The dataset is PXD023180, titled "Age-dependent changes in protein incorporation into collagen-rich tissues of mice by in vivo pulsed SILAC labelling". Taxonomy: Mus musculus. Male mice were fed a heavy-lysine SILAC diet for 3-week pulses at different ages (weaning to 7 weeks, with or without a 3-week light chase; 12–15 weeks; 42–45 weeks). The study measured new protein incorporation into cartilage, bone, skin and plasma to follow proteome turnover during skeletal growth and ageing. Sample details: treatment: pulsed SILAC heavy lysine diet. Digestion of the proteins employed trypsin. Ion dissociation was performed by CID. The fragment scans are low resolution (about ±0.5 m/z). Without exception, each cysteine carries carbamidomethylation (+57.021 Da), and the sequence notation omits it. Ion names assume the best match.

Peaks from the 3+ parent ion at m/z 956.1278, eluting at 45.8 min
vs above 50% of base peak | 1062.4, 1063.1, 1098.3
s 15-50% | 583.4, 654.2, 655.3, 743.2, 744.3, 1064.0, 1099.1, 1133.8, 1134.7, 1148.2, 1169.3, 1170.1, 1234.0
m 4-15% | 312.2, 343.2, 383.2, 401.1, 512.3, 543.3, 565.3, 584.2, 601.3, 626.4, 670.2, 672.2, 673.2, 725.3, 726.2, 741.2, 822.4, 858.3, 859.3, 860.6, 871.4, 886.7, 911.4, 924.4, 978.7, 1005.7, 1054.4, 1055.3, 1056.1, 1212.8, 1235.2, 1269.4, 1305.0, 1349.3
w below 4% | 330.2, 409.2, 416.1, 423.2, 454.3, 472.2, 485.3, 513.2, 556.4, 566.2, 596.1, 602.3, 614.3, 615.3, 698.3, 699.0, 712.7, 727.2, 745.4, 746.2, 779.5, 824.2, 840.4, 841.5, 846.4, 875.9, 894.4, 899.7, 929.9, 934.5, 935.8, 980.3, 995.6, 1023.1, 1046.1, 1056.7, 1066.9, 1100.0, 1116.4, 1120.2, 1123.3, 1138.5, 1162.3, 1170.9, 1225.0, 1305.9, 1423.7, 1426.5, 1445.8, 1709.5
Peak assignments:
312.2 b(3)-H2O
330.2 b(3)
401.1 b(4)
512.3 y(4)-NH3 or b(5)-H2O
583.4 b(6)-H2O
584.2 b(6)-H2O iso1
601.3 b(6)
602.3 b(6) iso1
626.4 y(5)
654.2 b(7)-H2O
672.2 b(7)
725.3 b(8)-H2O
743.2 b(8)
744.3 b(8) iso1
840.4 b(9)
841.5 b(9) iso1
911.4 b(10)
1062.4 y(19)++
1098.3 y(20)++
1133.8 y(21)++
1169.3 y(22)++
1234.0 b(24)++ or y(23)++
1269.4 y(24)++
1305.0 y(25)++
Possible identities:
- EEAAEAAAPASQNGDDLENLEDPEK(+6)LK(+6)	firm
Formula: C106[13C]12H188N32O50; Error: +2.1 ppm; Matched intensity: 46%; Backbone bonds with an ion: 10 of 26; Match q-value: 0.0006; Protein match: C->U-editing enzyme APOBEC-2 (Apobec2, Q9WV35); Location: 5-31; Neutral mass: 2865.362 Da; Order not shown by the fragments: S11-D22, P23-K27